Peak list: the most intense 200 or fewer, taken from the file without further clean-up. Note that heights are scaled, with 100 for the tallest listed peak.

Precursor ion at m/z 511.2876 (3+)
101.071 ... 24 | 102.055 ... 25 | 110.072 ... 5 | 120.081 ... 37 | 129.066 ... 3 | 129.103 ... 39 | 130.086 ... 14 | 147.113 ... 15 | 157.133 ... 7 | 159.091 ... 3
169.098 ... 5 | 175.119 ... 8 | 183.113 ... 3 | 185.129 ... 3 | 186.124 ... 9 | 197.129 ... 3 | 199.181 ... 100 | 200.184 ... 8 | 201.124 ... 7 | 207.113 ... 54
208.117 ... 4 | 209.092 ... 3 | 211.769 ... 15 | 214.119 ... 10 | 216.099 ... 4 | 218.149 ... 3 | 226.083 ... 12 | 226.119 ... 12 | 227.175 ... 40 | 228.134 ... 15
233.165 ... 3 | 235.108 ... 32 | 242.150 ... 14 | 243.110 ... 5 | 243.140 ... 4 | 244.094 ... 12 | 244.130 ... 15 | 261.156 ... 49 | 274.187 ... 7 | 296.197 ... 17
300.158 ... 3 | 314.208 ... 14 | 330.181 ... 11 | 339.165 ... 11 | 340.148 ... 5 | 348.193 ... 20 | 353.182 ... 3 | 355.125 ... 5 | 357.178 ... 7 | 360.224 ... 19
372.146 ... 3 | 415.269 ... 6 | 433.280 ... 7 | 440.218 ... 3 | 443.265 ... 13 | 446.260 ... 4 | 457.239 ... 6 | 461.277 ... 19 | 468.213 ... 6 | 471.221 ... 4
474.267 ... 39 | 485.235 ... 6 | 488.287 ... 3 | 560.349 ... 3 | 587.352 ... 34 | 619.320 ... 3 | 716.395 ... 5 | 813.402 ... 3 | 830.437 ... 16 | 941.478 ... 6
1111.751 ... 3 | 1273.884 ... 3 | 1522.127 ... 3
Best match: LISFLQNELNVNK
Probability correct: 99%
Modified residues: none
Monoisotopic mass: 1530.8406 Da
Precursor mass error: +0.2 ppm
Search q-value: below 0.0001
From protein: Isocitrate dehydrogenase [NADP] (icd, P39126)
Location: 166-178
Measured neutral mass: 1530.841 Da
Order not shown by the fragments: L5-Q6
Marked peaks:
| m/z | ion |
|---|---|
| 199.181 | a2 |
| 207.113 | SF-CO internal |
| 261.156 | y2 |
| 227.175 | b2 |
| 474.267 | y4 |
| 129.103 | y1-H2O |
| 120.081 | immonium F |
| 587.352 | y5 |
| 235.108 | SF internal |
| 102.055 | immonium E |
| 101.071 | immonium Q |
| 348.193 | ISF internal |
| 461.277 | b4 |
| 360.224 | y3 |
| 296.197 | b3-H2O |
| 830.437 | y7 |
| 244.130 | y2-NH3 |
| 228.134 | LN internal |
| 147.113 | y1 |
| 242.150 | LQ internal |
| 314.208 | b3 |
| 130.086 | y1-NH3 |
| 443.265 | b4-H2O |
| 226.083 | NE-H2O internal |
| 244.094 | NE internal |
| 330.181 | ISF-H2O internal |
| 339.165 | NEL-H2O internal |
| 214.119 | NV internal |
| 186.124 | NV-CO internal |
| 200.184 | a2 iso1 |
| 357.178 | NEL internal |
| 433.280 | a4 |
| 201.124 | IS internal |
| 457.239 | y4-NH3 |
| 941.478 | y8-NH3 |
| 485.235 | LQNE internal |
| 243.110 | QN internal |
| 716.395 | y6 |
| 208.117 | SF-CO internal iso1 |
| 471.221 | NELN internal |
| 216.099 | NE-CO internal |
| 183.113 | IS-H2O internal |

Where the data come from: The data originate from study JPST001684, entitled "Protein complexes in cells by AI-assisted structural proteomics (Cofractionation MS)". The biological source of the sample is Bacillus subtilis subsp. subtilis str. 168. Sample conditions: strain: 168. Proteins were digested with trypsin. Measured on Q Exactive.